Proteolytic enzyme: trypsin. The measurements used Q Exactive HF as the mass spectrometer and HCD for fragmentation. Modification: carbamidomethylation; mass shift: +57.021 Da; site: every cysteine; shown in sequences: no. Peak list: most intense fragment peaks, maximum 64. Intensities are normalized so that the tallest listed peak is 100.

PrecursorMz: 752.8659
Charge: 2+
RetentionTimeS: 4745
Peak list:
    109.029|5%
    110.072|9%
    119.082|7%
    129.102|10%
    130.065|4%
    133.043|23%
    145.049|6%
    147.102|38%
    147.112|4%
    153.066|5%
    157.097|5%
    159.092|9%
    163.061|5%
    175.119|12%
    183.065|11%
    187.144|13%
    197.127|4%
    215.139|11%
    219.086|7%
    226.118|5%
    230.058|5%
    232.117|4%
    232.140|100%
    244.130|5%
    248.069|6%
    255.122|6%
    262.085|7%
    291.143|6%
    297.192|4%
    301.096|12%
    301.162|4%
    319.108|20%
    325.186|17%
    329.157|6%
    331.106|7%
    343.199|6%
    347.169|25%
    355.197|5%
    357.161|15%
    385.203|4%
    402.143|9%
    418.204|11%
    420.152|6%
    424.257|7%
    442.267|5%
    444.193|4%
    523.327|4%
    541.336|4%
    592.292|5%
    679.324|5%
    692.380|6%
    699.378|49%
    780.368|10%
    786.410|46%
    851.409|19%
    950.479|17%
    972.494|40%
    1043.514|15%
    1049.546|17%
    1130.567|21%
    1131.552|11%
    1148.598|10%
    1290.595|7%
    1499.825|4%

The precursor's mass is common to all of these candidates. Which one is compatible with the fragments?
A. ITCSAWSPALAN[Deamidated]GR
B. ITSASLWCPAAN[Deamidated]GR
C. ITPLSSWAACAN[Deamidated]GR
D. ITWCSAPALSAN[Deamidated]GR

Candidate A. Compare the matched b and y ions: 11 for A, 6 for B, 6 for C and 7 for D.

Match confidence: 99%
Ions assigned: {"imm C(cam)": 133.043, "imm W": 159.092, "y_1": 175.119, "a_2": 187.144, "b_2-18": 197.127, "b_2": 215.139, "int. CS-18": 230.058, "y_2": 232.140, "int. CS": 248.069, "int. TC": 262.085, "int. CSA-18": 301.096, "int. CSA": 319.108, "y_3-18": 329.157, "y_3": 347.169, "b_3-18": 357.161, "y_4": 418.204, "int. TCSA": 420.152, "b_4-18": 444.193, "y_7": 699.378, "y_8": 786.410, "y_9": 972.494, "y_10": 1043.514, "y_11": 1130.567, "y_12": 1290.595}